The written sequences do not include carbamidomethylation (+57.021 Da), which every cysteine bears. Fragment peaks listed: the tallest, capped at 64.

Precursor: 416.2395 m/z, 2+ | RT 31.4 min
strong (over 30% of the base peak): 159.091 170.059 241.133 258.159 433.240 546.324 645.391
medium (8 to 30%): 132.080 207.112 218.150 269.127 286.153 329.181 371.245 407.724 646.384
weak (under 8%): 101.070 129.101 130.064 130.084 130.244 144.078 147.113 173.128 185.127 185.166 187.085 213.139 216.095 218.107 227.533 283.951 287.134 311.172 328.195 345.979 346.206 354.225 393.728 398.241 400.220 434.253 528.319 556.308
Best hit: WVLSQAK
Match probability: 0.99
Could also be: none
Formula: C39H62N10O10
Error: -0.7 ppm
Intensity explained: 65%
Cleavages seen: 6 of 6
Precursor neutral mass: 830.464 Da
Fragment assignments: y1 at 147.113, y2 at 218.150, y3 at 346.206, y4 at 433.240, y5 at 546.324, y6 at 645.391, b2 at 286.153, y1-H2O at 129.101, y1-NH3 at 130.084, y3-H2O at 328.195, y3-NH3 at 329.181, y5-H2O at 528.319, a2 at 258.159, a3 at 371.245, prec-NH3²⁺ at 407.724, internal-SQA at 287.134, internal-LSQA at 400.220, imm Q at 101.070, imm W at 159.091

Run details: Taxon: Drosophila melanogaster. Sample conditions: strain: S2 cells; material: nuclear extract; extract: immunoprecipitation eluate. enzyme=trypsin. MS/MS acquired on Orbitrap Fusion Lumos.